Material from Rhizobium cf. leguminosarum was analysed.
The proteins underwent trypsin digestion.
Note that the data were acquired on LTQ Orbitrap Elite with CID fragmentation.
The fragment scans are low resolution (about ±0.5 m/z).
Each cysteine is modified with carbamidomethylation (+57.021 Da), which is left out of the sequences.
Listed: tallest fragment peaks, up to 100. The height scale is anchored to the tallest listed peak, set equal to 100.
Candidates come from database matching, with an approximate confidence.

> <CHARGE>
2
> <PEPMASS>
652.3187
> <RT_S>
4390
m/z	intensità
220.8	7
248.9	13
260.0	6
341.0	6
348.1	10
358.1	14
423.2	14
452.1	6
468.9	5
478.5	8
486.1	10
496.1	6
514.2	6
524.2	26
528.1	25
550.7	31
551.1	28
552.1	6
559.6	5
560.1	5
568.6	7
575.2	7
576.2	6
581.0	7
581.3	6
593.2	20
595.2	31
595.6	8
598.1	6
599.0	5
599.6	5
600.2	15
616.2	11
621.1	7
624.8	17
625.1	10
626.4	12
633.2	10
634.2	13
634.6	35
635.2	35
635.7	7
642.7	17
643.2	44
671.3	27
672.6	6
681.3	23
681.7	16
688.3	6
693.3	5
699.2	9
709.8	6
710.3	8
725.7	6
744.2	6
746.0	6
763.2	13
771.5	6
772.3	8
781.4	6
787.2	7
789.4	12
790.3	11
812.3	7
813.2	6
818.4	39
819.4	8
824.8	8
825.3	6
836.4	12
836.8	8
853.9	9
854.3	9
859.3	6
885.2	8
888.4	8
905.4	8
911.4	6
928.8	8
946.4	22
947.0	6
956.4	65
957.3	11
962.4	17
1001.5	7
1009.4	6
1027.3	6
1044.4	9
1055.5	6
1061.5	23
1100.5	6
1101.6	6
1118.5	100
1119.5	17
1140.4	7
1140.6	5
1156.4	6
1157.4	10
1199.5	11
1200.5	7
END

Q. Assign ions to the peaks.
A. 260.0 [y2]; 423.2 [y3]; 524.2 [y4]; 671.3 [y5]; 818.4 [y6]; 946.4 [y7]; 1061.5 [y8]; 1118.5 [y9]; 595.2 [y10^2+]; 358.1 [b4]; 486.1 [b5]; 633.2 [b6]; 1044.4 [b9]; 1157.4 [b10]; 1100.5 [y9-H2O]; 550.7 [y9-H2O^2+]; 341.0 [b4-NH3]; 616.2 [b6-NH3]; 763.2 [b7-NH3]; 1027.3 [b9-NH3]; 1140.4 [b10-NH3]; 643.2 [prec-H2O^2+]; 819.4 [y6 13C]; 1119.5 [y9 13C]

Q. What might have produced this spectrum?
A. NAGDQFFTYLK (0.99)

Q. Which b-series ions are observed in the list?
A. b4, b5, b6, b9 and b10.